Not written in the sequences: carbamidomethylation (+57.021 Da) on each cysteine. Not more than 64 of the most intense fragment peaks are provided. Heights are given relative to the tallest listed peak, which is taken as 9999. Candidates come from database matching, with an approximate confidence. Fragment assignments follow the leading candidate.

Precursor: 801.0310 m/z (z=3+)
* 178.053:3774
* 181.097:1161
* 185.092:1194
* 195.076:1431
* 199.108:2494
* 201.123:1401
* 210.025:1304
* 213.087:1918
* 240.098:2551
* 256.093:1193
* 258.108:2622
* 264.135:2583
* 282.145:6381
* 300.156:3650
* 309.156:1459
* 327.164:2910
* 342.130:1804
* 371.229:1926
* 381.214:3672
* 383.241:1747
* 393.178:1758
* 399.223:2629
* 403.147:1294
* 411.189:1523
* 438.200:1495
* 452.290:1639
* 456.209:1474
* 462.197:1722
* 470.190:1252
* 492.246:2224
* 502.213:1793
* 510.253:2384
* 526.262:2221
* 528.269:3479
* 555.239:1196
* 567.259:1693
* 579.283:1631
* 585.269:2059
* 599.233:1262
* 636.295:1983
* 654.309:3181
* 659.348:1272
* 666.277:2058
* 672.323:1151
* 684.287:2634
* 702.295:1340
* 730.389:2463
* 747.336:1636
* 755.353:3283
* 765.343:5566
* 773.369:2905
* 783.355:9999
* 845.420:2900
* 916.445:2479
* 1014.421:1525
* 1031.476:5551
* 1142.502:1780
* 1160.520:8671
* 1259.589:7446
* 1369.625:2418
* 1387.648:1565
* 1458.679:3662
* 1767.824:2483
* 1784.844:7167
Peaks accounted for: 213.087 b2-H2O, 258.108 int. ADA, 309.156 int. PTQ-H2O, 327.164 int. PTQ, 342.130 b3-H2O, 383.241 y3, 456.209 int. QEPT, 470.190 b4-H2O, 526.262 int. PTQAQ, 599.233 b5-H2O, 659.348 y5, 730.389 y6, 845.420 y7, 916.445 y8, 1014.421 b9, 1031.476 y9, 1142.502 b10, 1160.520 y10, 1259.589 y11, 1369.625 y12-H2O, 1387.648 y12, 1458.679 y13, 1767.824 y16-NH3, 1784.844 y16
Candidate peptides:
- ETEQEPTQAQVEDADAFEHVK | almost certain
Mods: none | Elemental formula: C101H153N27O41 | Monoisotopic mass: 2400.0717 Da | Bond coverage: 11 of 20 | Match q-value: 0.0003 | Protein: Midasin (Mdn1, A2ANY6) | Position in protein: 5126-5146 | Taxon: Mus musculus | Measured neutral mass: 2400.071 Da

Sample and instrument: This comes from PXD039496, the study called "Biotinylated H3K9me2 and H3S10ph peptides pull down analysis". The sample was sourced from Mus musculus. Recorded for this sample: strain: EGFP-SSC cell line; material: spermatogonial stem cell lysate; time: 48 h differentiation co-culture; extract: biotin-streptavidin peptide pull-down, on-bead digest. The digestion used trypsin. Source instrument: Orbitrap Fusion Lumos. Note that fragments of known charge are reported as if singly charged.